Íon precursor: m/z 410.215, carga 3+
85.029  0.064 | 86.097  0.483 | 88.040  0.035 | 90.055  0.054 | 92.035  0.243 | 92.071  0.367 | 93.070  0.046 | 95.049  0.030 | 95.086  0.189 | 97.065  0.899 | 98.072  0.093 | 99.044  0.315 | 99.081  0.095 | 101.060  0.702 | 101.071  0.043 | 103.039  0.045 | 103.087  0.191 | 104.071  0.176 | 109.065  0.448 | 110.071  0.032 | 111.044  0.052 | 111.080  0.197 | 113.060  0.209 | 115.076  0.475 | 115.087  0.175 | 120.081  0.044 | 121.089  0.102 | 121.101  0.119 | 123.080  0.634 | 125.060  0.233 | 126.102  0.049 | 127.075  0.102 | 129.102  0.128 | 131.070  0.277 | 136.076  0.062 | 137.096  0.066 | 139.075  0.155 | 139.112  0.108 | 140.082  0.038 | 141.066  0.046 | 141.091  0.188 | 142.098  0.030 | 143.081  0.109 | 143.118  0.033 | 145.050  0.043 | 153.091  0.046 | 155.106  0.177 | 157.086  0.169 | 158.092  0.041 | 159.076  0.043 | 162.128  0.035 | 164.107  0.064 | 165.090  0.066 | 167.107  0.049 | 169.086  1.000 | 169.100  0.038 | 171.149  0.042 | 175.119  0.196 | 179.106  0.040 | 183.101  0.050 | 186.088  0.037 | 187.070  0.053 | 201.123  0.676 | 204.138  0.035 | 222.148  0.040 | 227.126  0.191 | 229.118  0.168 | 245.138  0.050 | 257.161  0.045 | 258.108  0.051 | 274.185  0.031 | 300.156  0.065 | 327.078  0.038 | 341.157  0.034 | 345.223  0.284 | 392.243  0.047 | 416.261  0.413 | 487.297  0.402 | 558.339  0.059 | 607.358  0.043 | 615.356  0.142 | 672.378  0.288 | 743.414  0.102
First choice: DLAADAGGAAAAVR
Match probability: 99%
Mods: none
Calculated monoisotopic mass: 1227.6208 Da
Share of listed intensity explained: 26%
Protein: Glutathione synthetase (CHLRE_17g708800v5, A0A2K3CPI0)
Assignments: a2 at 201.123, immonium L/I at 86.097, y4 at 416.261, y5 at 487.297, y8 at 672.378, y3 at 345.223, y1 at 175.119, b2 at 229.118, y7 at 615.356, y9 at 743.414, b3 at 300.156, y6 at 558.339, int(AAD) at 258.108, y2-17 at 257.161, y1-17 at 158.092, int(AGG) at 186.088, a1 at 88.040, y2 at 274.185

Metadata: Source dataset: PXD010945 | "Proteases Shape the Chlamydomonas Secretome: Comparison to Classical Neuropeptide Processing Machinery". Biological source: Chlamydomonas reinhardtii. Digestion enzyme: trypsin. Which instrument? Orbitrap Fusion.